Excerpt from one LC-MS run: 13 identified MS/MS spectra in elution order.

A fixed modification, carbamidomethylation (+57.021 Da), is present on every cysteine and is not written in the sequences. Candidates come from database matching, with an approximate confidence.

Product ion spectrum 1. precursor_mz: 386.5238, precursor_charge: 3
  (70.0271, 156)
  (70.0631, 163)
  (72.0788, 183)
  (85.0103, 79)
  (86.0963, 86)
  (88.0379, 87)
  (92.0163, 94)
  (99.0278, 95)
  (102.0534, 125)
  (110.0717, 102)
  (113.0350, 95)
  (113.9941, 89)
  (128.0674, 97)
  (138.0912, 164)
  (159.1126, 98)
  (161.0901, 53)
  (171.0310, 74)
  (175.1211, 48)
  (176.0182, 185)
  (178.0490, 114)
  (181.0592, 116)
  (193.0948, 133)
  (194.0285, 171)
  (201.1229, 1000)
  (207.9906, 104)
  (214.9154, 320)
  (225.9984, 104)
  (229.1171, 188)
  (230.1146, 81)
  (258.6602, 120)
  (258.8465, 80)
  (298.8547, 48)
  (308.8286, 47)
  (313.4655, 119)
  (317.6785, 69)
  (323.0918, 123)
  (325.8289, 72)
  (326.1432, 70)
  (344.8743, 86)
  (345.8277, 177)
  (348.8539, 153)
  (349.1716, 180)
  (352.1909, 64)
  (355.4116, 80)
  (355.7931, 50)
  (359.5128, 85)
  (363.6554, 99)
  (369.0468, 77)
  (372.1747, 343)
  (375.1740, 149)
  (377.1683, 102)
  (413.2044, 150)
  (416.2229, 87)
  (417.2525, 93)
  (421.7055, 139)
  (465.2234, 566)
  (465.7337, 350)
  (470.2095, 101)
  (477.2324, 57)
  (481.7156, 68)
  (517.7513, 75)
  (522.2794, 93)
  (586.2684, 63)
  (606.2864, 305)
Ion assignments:
mz,ion
72.0788,imm(V)
86.0963,imm(L/I)
88.0379,a1
102.0534,imm(E)
110.0717,imm(H)
175.1211,y1
201.1229,a2
229.1171,b2
230.1146,y4-H2O^2+
363.6554,y6-NH3^2+
372.1747,y6^2+
421.7055,y7^2+
465.2234,y8^2+
477.2324,y4
606.2864,y5
Candidates, best first:
1. DLSVHESQSR (99%)
Theoretical neutral mass: 1156.5473 Da | Cleavages seen: 6 of 9 | Observed mass: 1156.550 Da

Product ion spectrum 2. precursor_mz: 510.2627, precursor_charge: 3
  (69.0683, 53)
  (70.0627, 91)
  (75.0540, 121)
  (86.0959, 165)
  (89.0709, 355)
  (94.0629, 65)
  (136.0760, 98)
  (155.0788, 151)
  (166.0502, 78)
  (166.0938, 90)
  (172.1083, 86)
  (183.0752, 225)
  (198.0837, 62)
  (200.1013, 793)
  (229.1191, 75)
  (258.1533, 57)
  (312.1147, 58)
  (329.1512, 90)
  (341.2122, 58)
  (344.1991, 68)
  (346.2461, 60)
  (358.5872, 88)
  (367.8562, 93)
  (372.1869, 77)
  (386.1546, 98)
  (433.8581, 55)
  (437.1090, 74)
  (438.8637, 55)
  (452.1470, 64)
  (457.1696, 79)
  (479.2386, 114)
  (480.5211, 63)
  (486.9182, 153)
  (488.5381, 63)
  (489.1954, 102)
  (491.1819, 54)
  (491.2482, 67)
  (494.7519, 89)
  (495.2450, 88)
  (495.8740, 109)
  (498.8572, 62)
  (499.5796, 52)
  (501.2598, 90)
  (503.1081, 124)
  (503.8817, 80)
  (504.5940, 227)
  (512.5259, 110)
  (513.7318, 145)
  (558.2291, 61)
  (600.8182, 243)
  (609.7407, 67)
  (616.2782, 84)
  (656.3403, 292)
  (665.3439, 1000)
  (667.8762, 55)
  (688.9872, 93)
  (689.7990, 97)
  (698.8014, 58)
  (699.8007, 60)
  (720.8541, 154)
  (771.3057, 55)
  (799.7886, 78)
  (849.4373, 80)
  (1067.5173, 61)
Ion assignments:
mz,ion
86.0959,imm(L/I)
172.1083,a2
183.0752,b2-NH3
200.1013,b2
229.1191,EV internal
312.1147,b3-NH3
329.1512,b3
344.1991,y5^2+
494.7519,y8^2+
504.5940,prec-NH3^3+
600.8182,y10^2+
656.3403,y11-H2O^2+
665.3439,y11^2+
720.8541,y12-NH3^2+
Candidates, best first:
1. AQEVIEGDREINR (90%)
Theoretical neutral mass: 1527.7641 Da | Cleavages seen: 4 of 12 | Observed mass: 1527.766 Da

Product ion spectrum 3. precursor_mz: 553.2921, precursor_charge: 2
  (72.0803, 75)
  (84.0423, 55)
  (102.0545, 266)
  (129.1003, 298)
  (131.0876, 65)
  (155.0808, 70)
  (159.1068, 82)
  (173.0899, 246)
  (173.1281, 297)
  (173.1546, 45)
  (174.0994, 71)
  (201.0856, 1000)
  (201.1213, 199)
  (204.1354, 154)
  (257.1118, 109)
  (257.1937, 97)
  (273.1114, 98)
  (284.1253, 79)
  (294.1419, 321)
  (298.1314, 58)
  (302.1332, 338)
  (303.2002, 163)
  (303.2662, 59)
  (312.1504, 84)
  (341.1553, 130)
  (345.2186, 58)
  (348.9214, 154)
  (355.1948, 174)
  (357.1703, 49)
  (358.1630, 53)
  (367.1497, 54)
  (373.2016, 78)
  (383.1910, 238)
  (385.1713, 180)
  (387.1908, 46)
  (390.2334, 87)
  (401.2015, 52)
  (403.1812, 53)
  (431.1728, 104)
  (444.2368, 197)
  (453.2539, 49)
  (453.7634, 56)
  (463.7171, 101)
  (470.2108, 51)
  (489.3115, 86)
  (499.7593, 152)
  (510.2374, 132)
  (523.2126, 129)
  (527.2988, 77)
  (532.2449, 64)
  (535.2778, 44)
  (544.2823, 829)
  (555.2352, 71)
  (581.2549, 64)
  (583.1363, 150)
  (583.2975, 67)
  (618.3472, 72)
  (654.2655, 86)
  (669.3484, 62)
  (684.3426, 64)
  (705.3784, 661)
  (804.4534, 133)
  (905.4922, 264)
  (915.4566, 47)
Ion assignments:
mz,ion
72.0803,imm(V)
102.0545,imm(E)
173.0899,a2
173.1281,TV-CO internal
201.0856,b2
201.1213,TV internal
204.1354,y2
284.1253,b3-H2O
302.1332,b3
303.2002,y3
373.2016,y4-NH3
383.1910,b4-H2O
390.2334,y4
401.2015,b4
403.1812,SEVS internal
444.2368,y9-H2O^2+
453.2539,y9^2+
489.3115,y5
544.2823,prec-H2O^2+
618.3472,y6
705.3784,y7
804.4534,y8
905.4922,y9
Candidates, best first:
1. AETVSEVSVGK (99%)
Theoretical neutral mass: 1104.5663 Da | Cleavages seen: 8 of 10 | Observed mass: 1104.570 Da

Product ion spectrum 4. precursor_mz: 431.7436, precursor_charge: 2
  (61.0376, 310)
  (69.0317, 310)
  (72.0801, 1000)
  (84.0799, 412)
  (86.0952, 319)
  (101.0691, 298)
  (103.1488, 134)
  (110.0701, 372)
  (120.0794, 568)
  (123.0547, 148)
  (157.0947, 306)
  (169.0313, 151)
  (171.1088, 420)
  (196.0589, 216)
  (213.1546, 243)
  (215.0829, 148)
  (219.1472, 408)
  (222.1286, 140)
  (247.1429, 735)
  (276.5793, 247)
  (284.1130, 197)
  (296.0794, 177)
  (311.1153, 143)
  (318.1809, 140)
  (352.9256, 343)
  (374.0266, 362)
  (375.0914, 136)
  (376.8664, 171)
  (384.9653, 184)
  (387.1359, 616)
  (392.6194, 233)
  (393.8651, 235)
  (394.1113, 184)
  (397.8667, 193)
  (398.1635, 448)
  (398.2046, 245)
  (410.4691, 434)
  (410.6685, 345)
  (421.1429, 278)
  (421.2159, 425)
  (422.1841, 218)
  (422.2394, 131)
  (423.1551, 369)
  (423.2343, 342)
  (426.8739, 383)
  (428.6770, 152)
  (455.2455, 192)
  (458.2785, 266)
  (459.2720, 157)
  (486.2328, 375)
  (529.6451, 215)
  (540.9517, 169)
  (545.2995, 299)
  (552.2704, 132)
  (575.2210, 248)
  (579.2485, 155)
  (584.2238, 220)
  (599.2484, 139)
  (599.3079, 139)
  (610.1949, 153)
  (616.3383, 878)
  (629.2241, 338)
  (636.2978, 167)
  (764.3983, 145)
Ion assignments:
mz,ion
72.0801,imm(V)
120.0794,imm(F)
219.1472,a2
247.1429,b2
318.1809,b3
423.2343,prec-NH3^2+
458.2785,y4
545.2995,y5
599.3079,y6-NH3
616.3383,y6
Candidates, best first:
1. VFASPSVR (90%)
Theoretical neutral mass: 861.4709 Da | Cleavages seen: 3 of 7 | Observed mass: 861.473 Da

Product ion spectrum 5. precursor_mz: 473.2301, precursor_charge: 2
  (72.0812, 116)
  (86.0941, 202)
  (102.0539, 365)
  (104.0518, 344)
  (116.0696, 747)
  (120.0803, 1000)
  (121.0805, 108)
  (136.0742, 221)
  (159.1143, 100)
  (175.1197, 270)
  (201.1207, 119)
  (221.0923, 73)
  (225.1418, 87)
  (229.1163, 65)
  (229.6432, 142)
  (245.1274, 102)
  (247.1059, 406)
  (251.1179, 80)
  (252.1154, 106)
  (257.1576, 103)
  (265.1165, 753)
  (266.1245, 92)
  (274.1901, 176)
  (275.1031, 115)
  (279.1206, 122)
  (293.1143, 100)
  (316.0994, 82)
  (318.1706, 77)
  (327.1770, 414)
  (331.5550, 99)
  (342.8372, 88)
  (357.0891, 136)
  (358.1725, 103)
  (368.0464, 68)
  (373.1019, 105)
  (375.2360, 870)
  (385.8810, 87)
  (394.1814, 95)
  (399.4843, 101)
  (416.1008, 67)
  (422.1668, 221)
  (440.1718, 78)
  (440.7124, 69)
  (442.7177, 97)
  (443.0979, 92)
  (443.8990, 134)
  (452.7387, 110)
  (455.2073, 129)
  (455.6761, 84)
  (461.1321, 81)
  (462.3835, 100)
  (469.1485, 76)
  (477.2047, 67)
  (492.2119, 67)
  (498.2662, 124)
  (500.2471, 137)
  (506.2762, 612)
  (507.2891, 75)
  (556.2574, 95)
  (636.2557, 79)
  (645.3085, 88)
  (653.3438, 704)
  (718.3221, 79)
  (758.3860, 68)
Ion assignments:
mz,ion
72.0812,imm(V)
102.0539,a1
104.0518,imm(M)
120.0803,imm(F)
136.0742,imm(Y)
175.1197,y1
245.1274,y4-NH3^2+
265.1165,a2
274.1901,y2
275.1031,b2-H2O
293.1143,b2
318.1706,y5-H2O^2+
327.1770,y5^2+
375.2360,y3
506.2762,y4
653.3438,y5
Candidates, best first:
1. EYFMTVR (98%)
Theoretical neutral mass: 944.4426 Da | Cleavages seen: 5 of 6 | Observed mass: 944.446 Da

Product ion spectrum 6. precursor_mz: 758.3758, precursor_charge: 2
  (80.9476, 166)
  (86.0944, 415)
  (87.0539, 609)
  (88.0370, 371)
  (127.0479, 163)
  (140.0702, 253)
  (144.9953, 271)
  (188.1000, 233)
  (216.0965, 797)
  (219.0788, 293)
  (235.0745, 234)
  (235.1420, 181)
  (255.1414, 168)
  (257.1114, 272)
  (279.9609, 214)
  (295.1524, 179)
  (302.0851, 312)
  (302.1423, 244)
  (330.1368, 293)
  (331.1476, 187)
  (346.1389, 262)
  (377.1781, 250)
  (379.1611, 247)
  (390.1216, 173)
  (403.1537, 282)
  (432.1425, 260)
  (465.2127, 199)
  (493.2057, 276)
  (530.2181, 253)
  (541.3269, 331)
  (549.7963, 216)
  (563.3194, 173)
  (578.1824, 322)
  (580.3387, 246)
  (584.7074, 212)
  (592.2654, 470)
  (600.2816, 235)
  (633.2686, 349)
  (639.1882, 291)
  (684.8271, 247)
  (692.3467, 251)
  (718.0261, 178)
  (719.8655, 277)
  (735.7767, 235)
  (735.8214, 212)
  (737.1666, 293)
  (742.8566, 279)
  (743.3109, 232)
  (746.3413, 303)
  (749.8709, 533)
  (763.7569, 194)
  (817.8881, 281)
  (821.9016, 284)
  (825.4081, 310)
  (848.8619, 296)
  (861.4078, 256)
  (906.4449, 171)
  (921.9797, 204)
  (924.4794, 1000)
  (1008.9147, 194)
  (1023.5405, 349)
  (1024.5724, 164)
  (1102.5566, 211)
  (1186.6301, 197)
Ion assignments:
mz,ion
86.0944,imm(L/I)
87.0539,a1
188.1000,a2
216.0965,b2
302.1423,a3
330.1368,b3
377.1781,NYV internal
379.1611,TNY internal
493.2057,b4
592.2654,b5
692.3467,y12-H2O^2+
749.8709,prec-NH3^2+
825.4081,y7
861.4078,b8-H2O
924.4794,y8
1023.5405,y9
1186.6301,y10
Candidates, best first:
1. NTNYVVTSDALYR (90%)
Theoretical neutral mass: 1514.7365 Da | Cleavages seen: 5 of 12 | Observed mass: 1514.737 Da

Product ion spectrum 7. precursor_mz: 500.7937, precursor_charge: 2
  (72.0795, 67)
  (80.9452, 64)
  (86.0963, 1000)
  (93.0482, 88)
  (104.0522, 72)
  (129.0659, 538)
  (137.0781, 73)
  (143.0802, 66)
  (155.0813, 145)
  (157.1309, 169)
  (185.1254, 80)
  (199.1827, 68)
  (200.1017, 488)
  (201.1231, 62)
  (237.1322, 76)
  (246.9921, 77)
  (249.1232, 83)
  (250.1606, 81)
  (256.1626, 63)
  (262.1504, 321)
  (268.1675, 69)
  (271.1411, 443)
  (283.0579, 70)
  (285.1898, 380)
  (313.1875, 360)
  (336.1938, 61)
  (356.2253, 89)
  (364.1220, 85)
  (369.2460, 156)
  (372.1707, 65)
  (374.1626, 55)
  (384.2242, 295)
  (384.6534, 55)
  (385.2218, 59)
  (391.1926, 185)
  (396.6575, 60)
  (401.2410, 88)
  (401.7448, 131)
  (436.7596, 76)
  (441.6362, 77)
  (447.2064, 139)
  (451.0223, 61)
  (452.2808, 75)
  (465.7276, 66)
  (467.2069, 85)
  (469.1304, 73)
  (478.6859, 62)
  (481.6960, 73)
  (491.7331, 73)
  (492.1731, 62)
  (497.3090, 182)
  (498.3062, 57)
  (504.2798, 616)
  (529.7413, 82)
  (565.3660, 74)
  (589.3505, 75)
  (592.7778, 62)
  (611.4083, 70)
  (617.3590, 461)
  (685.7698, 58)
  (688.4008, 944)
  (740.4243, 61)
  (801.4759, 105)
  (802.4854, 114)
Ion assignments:
mz,ion
86.0963,imm(L/I)
129.0659,b2
200.1017,b3
256.1626,AIA internal
262.1504,y2
285.1898,a4
313.1875,b4
336.1938,y6-NH3^2+
369.2460,AIAL internal
374.1626,y3-NH3
384.2242,b5
391.1926,y3
401.2410,y7^2+
436.7596,y8^2+
497.3090,b6
504.2798,y4
617.3590,y5
688.4008,y6
801.4759,y7
Candidates, best first:
1. AGAIALIESR (99%)
Theoretical neutral mass: 999.5713 Da | Cleavages seen: 7 of 9 | Observed mass: 999.573 Da

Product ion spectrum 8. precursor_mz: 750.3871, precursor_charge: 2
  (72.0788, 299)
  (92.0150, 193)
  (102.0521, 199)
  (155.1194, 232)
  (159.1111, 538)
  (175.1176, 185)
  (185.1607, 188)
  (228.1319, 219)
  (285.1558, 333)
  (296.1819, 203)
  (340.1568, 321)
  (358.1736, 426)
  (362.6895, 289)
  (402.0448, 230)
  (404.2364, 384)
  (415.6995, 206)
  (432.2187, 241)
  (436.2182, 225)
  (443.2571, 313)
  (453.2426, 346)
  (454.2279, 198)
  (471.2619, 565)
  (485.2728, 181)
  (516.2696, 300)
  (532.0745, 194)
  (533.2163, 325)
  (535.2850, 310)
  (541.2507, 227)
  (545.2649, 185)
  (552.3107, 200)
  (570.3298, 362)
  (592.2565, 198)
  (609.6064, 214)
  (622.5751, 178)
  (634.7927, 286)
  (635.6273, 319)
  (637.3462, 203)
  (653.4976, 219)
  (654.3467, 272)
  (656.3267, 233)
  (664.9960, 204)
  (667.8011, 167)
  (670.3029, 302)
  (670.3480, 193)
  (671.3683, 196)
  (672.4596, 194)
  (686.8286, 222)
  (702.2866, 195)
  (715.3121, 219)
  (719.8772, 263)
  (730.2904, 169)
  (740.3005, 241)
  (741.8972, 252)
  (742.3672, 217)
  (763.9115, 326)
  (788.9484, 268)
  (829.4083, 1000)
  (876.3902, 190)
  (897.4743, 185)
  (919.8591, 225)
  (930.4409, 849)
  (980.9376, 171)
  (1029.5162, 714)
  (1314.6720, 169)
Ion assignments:
mz,ion
72.0788,imm(V)
159.1111,a2
175.1176,y1
285.1558,GNI internal
340.1568,b4-H2O
358.1736,b4
453.2426,b5-H2O
454.2279,b5-NH3
471.2619,b5
552.3107,b6-H2O
570.3298,b6
654.3467,b7-NH3
671.3683,b7
715.3121,y6-NH3
829.4083,y7
897.4743,b9
930.4409,y8
1029.5162,y9
Candidates, best first:
1. SVGNIVTPEEAIDR (90%)
Theoretical neutral mass: 1498.7627 Da | Cleavages seen: 6 of 13 | Observed mass: 1498.760 Da

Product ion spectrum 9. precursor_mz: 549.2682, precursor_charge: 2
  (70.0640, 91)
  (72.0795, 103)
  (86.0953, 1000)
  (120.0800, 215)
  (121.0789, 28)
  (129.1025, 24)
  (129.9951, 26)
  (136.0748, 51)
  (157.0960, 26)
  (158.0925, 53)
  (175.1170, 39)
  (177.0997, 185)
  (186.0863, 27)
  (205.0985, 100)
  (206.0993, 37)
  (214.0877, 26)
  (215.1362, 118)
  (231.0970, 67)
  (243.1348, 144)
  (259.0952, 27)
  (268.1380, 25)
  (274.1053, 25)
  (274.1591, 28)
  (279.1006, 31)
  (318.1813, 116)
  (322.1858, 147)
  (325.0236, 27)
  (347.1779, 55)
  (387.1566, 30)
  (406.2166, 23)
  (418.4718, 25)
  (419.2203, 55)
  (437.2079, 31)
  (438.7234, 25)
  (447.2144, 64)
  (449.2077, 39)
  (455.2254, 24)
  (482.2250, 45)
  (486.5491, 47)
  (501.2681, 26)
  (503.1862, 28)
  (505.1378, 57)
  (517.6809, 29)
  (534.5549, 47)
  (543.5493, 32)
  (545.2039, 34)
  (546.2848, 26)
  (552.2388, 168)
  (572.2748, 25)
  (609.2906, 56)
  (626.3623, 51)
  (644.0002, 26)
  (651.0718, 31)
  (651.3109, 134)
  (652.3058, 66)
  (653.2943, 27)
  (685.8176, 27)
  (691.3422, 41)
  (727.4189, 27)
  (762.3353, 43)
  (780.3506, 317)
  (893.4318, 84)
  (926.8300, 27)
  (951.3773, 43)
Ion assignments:
mz,ion
72.0795,imm(V)
86.0953,imm(L/I)
120.0800,imm(F)
158.0925,y1-NH3
175.1170,y1
177.0997,a2
205.0985,b2
206.0993,b2 13C
215.1362,IE-CO internal
243.1348,IE internal
318.1813,b3
322.1858,y2
437.2079,y3
447.2144,y7^2+
546.2848,b5
552.2388,y4
651.3109,y5
762.3353,y6-H2O
780.3506,y6
893.4318,y7
Candidates, best first:
1. GFIEVDDFR (99%)
Theoretical neutral mass: 1096.5189 Da | Cleavages seen: 7 of 8 | Observed mass: 1096.522 Da

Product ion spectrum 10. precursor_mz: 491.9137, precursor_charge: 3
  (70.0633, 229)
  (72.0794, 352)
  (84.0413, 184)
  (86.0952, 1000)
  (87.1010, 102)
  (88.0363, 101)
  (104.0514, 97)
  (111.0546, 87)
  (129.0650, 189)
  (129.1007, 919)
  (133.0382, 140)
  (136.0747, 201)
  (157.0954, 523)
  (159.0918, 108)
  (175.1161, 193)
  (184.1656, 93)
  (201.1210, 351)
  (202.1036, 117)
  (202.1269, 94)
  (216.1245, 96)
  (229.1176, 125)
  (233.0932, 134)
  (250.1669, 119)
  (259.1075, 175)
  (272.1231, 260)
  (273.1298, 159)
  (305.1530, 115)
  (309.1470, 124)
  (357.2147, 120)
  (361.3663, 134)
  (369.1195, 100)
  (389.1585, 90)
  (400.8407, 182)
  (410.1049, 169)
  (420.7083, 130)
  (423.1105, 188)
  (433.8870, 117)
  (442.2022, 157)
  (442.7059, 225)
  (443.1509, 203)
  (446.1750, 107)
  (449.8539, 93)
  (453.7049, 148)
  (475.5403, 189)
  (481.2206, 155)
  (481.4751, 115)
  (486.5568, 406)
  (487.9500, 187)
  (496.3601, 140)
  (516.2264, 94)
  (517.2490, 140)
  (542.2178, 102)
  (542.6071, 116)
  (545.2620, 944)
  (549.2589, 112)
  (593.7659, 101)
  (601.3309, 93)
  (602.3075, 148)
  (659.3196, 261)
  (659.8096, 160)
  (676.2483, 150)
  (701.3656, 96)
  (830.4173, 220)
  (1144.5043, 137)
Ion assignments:
mz,ion
72.0794,imm(V)
86.0952,imm(L/I)
104.0514,imm(M)
129.1007,a2
157.0954,b2
175.1161,y1
272.1231,b3
545.2620,y9^2+
659.3196,y11^2+
701.3656,y5
830.4173,y6
Candidates, best first:
1. GVDIGAMEFIHER (98%)
Theoretical neutral mass: 1472.7082 Da | Cleavages seen: 6 of 12 | Observed mass: 1472.719 Da

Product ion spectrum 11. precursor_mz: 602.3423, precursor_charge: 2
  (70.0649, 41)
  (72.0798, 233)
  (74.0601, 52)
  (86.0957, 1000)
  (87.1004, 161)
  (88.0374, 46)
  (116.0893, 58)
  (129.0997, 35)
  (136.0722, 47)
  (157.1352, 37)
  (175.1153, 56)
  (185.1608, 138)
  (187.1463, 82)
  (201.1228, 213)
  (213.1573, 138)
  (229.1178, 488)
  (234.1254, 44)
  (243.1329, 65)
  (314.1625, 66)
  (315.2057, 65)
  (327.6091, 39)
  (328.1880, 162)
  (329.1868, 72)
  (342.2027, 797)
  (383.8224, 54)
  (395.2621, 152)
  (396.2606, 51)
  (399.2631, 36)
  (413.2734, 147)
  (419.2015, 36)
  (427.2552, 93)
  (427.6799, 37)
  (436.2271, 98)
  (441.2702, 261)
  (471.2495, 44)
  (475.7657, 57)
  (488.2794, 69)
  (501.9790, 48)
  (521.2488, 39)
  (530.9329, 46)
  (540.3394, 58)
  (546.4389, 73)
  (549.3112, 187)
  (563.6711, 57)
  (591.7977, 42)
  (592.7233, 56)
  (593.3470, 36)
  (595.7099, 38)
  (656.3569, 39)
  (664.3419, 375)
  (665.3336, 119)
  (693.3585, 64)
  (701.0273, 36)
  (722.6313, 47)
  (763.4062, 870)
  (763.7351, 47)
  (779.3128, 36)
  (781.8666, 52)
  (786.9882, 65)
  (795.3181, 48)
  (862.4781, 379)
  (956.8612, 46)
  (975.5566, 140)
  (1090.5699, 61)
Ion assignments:
mz,ion
72.0798,imm(V)
86.0957,imm(L/I)
87.1004,imm(L/I) 13C
201.1228,a2
213.1573,LV internal
229.1178,b2
328.1880,DLV internal
342.2027,b3
413.2734,a4
419.2015,y3-NH3
427.2552,DLVV internal
436.2271,y3
441.2702,b4
488.2794,y8^2+
540.3394,b5
549.3112,y4
664.3419,y5
763.4062,y6
862.4781,y7
975.5566,y8
1090.5699,y9
Candidates, best first:
1. LDLVVDINFR (99%)
Theoretical neutral mass: 1202.6659 Da | Cleavages seen: 7 of 9 | Observed mass: 1202.670 Da

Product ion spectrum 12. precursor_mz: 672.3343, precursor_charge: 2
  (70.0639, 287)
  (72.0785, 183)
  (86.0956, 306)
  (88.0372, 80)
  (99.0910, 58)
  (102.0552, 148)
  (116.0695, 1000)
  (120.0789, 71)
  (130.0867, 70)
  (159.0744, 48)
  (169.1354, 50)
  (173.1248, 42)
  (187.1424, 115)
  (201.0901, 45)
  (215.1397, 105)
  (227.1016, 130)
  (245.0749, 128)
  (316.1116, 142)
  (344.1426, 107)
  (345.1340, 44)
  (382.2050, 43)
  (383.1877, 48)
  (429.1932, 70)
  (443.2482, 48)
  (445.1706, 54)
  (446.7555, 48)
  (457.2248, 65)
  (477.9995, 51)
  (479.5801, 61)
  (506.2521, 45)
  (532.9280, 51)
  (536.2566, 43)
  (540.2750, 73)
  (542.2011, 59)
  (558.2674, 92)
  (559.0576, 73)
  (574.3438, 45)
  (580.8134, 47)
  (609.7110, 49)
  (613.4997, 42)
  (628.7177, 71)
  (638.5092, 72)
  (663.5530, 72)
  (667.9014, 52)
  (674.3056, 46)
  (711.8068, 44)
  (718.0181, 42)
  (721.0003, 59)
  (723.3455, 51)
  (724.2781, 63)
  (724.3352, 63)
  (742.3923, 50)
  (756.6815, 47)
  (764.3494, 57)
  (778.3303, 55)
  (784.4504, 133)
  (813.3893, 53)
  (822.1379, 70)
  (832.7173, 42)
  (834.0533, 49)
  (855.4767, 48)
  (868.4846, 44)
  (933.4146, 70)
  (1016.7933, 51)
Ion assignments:
mz,ion
86.0956,imm(L/I)
120.0789,imm(F)
130.0867,y1-NH3
344.1426,b3
457.2248,b4
558.2674,y10^2+
Candidates, best first:
1. IDDLSNGTFYAK (90%)
Theoretical neutral mass: 1342.6405 Da | Cleavages seen: 3 of 11 | Observed mass: 1342.654 Da

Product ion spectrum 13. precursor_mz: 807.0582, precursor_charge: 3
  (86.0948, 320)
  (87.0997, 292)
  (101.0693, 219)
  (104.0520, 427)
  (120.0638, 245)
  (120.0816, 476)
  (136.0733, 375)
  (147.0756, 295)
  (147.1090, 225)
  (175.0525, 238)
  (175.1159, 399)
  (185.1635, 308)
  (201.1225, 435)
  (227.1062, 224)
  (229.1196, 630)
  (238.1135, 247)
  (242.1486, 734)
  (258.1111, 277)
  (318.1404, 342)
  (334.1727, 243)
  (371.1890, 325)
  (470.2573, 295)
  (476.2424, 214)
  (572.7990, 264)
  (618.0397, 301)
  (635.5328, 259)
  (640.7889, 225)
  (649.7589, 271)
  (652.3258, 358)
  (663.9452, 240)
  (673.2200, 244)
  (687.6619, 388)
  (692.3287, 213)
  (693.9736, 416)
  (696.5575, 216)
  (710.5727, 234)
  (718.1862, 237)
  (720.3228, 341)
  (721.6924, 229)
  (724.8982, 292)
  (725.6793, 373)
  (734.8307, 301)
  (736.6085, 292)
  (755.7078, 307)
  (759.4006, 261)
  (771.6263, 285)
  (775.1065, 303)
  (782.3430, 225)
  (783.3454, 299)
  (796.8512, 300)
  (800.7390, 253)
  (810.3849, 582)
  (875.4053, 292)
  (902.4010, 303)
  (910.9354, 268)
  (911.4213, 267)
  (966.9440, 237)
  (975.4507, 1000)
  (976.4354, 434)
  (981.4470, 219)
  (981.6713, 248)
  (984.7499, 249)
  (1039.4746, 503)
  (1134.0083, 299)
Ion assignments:
mz,ion
86.0948,imm(L/I)
101.0693,imm(Q)
104.0520,imm(M)
136.0733,imm(Y)
175.1159,y1
201.1225,a2
229.1196,b2
334.1727,VYA internal
371.1890,LQE internal
470.2573,b4
476.2424,y4
652.3258,y11^2+
875.4053,y15^2+
902.4010,y16-NH3^2+
910.9354,y16^2+
966.9440,y17-NH3^2+
975.4507,y17^2+
1039.4746,y18^2+
Candidates, best first:
1. EVLQEAMESVYADDLHLVSDR (90%)
Theoretical neutral mass: 2418.1373 Da | Cleavages seen: 8 of 20 | Observed mass: 2418.153 Da

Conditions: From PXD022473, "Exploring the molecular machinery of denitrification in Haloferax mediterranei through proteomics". Sample organism: Haloferax mediterranei ATCC 33500. The study characterises the membrane proteome of the haloarchaeon Haloferax mediterranei grown anaerobically with nitrate (denitrifying conditions). Membranes were solubilised with Triton X-100 into micelles, which were enriched for denitrification enzymes by two anion-exchange chromatography steps, and the crude extract and eluates were analysed by LC-MS/MS. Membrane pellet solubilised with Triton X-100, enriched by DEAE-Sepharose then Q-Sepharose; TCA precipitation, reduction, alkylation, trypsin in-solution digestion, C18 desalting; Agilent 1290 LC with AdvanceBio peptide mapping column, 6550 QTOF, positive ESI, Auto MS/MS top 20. Sample details: strain: R-4 (ATCC 33500); material: membrane fraction (detergent micelles); genotype: wild type; treatment: anaerobic with 50 mM nitrate (denitrifying); time: 6 days anaerobic incubation; medium: 20% salt water with 0.5% yeast extract; extract: Triton X-100 solubilised membrane proteins; method: reversed-phase peptide LC, positive ESI QTOF, Auto MS/MS. Enzymatic digestion was performed using trypsin. Acquired with CID fragmentation.